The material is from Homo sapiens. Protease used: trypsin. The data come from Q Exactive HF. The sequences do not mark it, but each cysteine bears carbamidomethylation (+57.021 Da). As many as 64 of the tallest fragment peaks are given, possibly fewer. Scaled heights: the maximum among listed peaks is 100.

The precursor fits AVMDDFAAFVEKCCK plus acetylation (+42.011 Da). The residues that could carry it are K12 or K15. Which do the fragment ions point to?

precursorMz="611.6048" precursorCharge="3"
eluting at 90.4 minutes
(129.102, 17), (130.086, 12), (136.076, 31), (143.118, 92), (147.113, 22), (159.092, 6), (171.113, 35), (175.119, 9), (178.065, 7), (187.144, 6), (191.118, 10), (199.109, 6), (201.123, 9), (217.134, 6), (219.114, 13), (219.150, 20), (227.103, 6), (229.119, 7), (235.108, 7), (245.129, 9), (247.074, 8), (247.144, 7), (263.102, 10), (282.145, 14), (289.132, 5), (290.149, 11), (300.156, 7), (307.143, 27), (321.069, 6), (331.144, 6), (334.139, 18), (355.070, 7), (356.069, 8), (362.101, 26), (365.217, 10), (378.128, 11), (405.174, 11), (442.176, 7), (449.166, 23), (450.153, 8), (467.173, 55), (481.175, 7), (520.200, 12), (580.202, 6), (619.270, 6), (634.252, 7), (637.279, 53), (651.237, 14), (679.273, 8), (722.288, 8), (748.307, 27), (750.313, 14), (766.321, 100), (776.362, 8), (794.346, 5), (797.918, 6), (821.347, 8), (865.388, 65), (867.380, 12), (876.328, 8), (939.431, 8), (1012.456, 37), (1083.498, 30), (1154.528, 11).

K12 is the modified position, so the peptide reads AVMDDFAAFVEK[Acetyl]CCK. y1+ at 147.113, y2+ at 307.143 and y3+ at 467.173: consistent with K12, not with K15.

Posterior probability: 0.90
Interpreted peaks: 129.102: y1-H2O+, 130.086: y1-NH3+, 143.118: a2+, 147.113: y1+, 171.113: b2+, 191.118: int FA-CO, 201.123: int VE-CO, 219.114: int FA, 219.150: int FV-CO, 229.119: int VE, 235.108: int DF-CO, 247.074: int MD, 247.144: int FV, 263.102: int DF, 282.145: int EK[Acetyl]-H2O, 289.132: y2-H2O+, 290.149: int FAA, 300.156: int EK[Acetyl], 307.143: y2+, 321.069: int CC, 331.144: int K[Acetyl]C, 334.139: int DFA, 362.101: int MDD, 378.128: int DDF, 405.174: int DFAA, 449.166: y3-H2O+, 467.173: y3+, 619.270: y4-H2O+, 637.279: y4+, 679.273: b6+, 748.307: y5-H2O+, 750.313: b7+, 766.321: y5+, 821.347: b8+, 865.388: y6+, 1012.456: y7+, 1083.498: y8+, 1154.528: y9+